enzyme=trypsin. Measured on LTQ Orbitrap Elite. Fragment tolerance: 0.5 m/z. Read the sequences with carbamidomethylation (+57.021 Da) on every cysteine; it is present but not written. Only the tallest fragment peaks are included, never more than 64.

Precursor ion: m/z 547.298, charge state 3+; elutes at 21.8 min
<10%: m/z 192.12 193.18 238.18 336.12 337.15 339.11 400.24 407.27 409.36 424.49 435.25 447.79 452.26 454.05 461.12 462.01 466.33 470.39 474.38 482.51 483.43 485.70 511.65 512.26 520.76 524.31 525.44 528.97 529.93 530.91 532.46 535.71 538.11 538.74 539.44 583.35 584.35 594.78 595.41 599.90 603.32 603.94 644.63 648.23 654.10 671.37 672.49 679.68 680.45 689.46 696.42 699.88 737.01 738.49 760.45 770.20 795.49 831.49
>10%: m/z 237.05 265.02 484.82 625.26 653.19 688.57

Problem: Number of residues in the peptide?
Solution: 15 residues long.

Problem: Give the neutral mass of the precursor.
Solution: That works out to 1638.872 Da: (m/z − 1.00728) × 3.

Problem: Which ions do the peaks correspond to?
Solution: 583.35: y5, 539.44: y10++, 603.32: y11++, 653.19: y12++, 688.57: y13++, 265.02: b2, 336.12: b3, 435.25: b4, 237.05: a2, 584.35: y5 isotope

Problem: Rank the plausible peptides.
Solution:
* TYAVQNGPLLPHTTK, confident, 99%

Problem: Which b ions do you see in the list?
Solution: b2, b3 and b4.